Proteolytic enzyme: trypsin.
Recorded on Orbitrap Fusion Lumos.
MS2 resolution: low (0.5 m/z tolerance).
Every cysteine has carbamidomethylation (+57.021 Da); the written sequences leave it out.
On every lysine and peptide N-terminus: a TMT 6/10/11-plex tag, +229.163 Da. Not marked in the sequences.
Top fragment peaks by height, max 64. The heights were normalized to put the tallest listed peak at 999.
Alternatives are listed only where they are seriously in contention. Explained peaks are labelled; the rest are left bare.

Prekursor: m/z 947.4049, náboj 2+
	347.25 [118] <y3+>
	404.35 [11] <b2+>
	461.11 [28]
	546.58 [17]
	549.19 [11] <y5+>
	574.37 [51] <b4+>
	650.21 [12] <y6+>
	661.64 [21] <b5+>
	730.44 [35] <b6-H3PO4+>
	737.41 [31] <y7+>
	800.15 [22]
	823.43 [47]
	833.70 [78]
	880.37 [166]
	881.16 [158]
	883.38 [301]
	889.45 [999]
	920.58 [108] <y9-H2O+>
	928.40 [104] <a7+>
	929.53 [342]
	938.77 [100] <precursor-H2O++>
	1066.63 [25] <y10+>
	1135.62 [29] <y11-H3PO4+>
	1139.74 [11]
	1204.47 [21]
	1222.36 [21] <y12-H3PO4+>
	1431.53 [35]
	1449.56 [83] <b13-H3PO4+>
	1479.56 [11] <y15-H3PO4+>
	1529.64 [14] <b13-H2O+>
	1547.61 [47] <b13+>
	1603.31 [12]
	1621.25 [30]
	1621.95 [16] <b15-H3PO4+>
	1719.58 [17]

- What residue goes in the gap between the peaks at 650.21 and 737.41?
  Subtraction gives 87.20, which matches the residue mass of serine (S) (87.03).

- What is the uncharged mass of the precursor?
  (m/z − 1.00728) × 2 = 1892.795 Da.

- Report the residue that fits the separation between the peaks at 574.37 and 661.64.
  Observed difference: 87.27. Matching residue: serine (S). Residue mass: 87.03.

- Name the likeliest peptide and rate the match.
  SSGISS(ph)QNSSTSDGDR (probable) / SSGIS(ph)SQNSSTSDGDR (outside chance)